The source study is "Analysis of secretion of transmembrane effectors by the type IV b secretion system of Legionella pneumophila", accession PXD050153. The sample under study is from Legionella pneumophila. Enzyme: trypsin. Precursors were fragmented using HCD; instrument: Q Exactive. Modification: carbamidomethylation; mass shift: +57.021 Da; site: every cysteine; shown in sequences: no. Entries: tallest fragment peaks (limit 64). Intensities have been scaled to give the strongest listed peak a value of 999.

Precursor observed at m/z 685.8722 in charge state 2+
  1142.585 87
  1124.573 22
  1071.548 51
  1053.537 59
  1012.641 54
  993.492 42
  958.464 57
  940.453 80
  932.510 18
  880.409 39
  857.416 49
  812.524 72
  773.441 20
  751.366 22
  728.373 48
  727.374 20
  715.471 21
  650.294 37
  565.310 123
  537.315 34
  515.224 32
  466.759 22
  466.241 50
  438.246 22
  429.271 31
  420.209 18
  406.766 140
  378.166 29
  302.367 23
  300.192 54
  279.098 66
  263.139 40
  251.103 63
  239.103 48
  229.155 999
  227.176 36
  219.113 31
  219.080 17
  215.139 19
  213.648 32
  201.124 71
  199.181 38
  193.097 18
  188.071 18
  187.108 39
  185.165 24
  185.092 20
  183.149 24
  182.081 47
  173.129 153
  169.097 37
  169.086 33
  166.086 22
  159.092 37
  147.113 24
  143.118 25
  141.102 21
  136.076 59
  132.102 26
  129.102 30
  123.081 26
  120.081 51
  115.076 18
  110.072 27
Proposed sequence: LTNHVYETLAPL
Certainty: secure
Runners-up: -
Modified residues: none
Calculated monoisotopic mass: 1369.7242 Da
Mass error: +4.1 ppm
Intensity explained: 55%
Cleavages seen: 9 of 11
Measured neutral mass: 1369.730 Da
Cleavage: one end was not made by the enzyme
Residues the ladder does not order: L1-T2, N3-H4
Assignments: 132.102 -> y1 +L | 229.155 -> y2 +P | 300.192 -> y3 +A | 215.139 -> b2 +LT | 466.241 -> b4 +NH | 565.310 -> b5 +V | 728.373 -> b6 +Y | 857.416 -> b7 +E | 958.464 -> b8 +T | 1071.548 -> b9 +L | 1142.585 -> b10 +A | 420.209 -> b7-H2O++ | 940.453 -> b8-H2O | 1053.537 -> b9-H2O | 1124.573 -> b10-H2O | 438.246 -> a4 | 537.315 -> a5 | 141.102 -> int. AP-CO | 169.097 -> int. AP | 263.139 -> int. VY | 110.072 -> imm(H) | 136.076 -> imm(Y)